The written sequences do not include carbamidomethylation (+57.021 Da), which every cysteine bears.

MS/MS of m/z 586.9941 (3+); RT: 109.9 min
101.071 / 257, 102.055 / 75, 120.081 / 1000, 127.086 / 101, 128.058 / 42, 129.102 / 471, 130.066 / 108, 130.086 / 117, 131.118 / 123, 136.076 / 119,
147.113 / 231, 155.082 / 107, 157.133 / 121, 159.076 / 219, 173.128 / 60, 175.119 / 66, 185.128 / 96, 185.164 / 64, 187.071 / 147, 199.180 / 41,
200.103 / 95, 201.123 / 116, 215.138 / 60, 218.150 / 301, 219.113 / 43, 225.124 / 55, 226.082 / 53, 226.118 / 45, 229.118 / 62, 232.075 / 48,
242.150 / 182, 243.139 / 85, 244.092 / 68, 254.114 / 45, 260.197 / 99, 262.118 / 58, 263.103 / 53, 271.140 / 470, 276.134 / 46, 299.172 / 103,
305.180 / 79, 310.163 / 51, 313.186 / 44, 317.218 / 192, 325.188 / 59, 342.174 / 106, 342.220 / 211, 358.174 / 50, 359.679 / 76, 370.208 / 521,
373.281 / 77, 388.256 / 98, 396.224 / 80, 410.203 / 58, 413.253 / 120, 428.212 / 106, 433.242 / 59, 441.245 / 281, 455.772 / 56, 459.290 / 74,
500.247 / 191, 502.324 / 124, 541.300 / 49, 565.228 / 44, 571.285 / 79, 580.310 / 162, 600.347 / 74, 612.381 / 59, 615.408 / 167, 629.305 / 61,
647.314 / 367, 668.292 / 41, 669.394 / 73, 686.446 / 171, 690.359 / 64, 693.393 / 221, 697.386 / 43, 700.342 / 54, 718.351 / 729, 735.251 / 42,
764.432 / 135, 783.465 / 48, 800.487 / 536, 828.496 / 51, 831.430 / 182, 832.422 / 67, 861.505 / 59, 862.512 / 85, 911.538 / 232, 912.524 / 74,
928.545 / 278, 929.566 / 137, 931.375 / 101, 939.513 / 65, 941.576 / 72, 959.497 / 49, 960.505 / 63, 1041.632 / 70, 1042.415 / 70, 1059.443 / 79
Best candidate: GGKDAAFALQNALEIIK, 99%
Precursor mass error: -4.0 ppm; Share of listed intensity explained: 44%; Bond coverage: 12 of 16; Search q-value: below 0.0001; Observed mass: 1757.960 Da
Fragment annotation: 101.071 -> Imm-Q | 102.055 -> Imm-E | 120.081 -> Imm-F | 129.102 -> y_1-18 | 130.086 -> y_1-17 | 147.113 -> y_1 | 226.118 -> b_3-17 | 260.197 -> y_2 | 299.172 -> int(NAL) | 313.186 -> int(ALQ) | 358.174 -> b_4 | 359.679 -> b_8(2+) | 373.281 -> y_3 | 428.212 -> int(NALE) | 455.772 -> y_8-18(2+) | 500.247 -> b_6 | 502.324 -> y_4 | 615.408 -> y_5 | 629.305 -> b_7-18 | 647.314 -> b_7 | 686.446 -> y_6 | 690.359 -> a_8 | 700.342 -> b_8-18 | 718.351 -> b_8 | 783.465 -> y_7-17 | 800.487 -> y_7 | 831.430 -> b_9 | 928.545 -> y_8 | 959.497 -> b_10 | 1041.632 -> y_9

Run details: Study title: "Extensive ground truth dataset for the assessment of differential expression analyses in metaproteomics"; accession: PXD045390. Digestion was done with trypsin. For these measurements the instrument was Orbitrap Exploris 480 and fragmentation was done by HCD.